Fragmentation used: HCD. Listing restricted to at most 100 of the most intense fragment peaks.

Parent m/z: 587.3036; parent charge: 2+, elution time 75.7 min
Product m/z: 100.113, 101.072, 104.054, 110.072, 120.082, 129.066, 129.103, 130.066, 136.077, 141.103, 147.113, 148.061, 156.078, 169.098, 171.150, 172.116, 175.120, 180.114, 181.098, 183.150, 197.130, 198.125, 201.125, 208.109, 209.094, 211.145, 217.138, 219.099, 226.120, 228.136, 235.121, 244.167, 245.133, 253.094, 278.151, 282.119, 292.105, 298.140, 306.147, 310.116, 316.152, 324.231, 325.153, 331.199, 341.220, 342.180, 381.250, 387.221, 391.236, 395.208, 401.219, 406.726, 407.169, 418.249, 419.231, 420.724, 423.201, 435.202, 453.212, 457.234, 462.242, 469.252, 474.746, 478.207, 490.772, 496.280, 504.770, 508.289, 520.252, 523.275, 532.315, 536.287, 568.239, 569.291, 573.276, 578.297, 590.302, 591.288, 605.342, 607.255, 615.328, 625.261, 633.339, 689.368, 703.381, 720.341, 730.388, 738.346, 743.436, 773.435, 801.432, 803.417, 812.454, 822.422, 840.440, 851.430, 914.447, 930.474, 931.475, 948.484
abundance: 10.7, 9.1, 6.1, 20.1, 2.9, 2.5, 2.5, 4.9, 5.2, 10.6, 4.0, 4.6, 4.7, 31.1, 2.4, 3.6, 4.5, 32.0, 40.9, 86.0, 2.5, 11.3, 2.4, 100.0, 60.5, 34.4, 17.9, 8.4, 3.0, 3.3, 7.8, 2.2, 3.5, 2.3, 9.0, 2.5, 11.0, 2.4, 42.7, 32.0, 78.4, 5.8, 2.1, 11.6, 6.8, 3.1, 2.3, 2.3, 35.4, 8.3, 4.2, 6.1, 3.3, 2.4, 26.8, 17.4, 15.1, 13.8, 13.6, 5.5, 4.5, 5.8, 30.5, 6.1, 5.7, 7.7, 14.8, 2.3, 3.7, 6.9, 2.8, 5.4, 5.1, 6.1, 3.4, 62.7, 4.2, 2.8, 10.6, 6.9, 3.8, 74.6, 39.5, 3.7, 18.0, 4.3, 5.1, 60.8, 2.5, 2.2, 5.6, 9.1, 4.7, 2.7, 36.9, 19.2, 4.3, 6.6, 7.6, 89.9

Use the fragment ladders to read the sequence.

With m/z 587.3036 and charge 2+, the precursor has a neutral mass of 1172.593 Da.

y ladder (C-terminus first), start = water + proton (19.018):
y1 148.061: +129.043 = E
y2 219.099: +71.038 = A
y3 316.152: +97.053 = P
y4 453.212: +137.060 = H
y5 568.239: +115.027 = D
y6 625.261: +57.022 = G
y7 738.346: +113.085 = L/I
y8 851.430: +113.084 = L/I
y9 948.484: +97.054 = P
Step from the final y ion to the whole peptide (MH+): 225.12 = a gap (could be P + Q, in either order)

What the steps support is <225.12>PLLGDHPAE; they leave the rest open. L is written for L/I.

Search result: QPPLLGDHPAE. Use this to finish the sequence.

225.12 Da is QP, whose residues add up to 225.111.
Peptide mass: 1172.583 Da (calculated).

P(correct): 0.99
Fragment ions: a1 (101.072) | imm(H) (110.072) | int PA-CO (141.103) | y1 (148.061) | int PA (169.098) | int PL-CO (183.150) | a2 (198.125) | b2-H2O (208.109) | b2-NH3 (209.094) | int PL (211.145) | y2 (219.099) | b2 (226.120) | int HP (235.121) | int DH (253.094) | y3-H2O (298.140) | b3-NH3 (306.147) | int GDH (310.116) | y3 (316.152) | int PLL (324.231) | int PLLG (381.250) | int GDHP (407.169) | b4-H2O (418.249) | b4-NH3 (419.231) | b8-H2O++ (420.724) | int LGDH (423.201) | y4-H2O (435.202) | y4 (453.212) | b9-H2O++ (469.252) | y9++ (474.746) | int PLLGD (496.280) | b10-H2O++ (504.770) | y10++ (523.275) | b5-NH3 (532.315) | y5 (568.239) | parent-H2O++ (578.297) | y6-H2O (607.255) | y6 (625.261) | int PLLGDH (633.339) | b7-H2O (703.381) | y7-H2O (720.341) | y7 (738.346) | b8-H2O (840.440) | y8 (851.430) | y9-H2O (930.474) | y9-H2O M+1 (931.475) | y9 (948.484)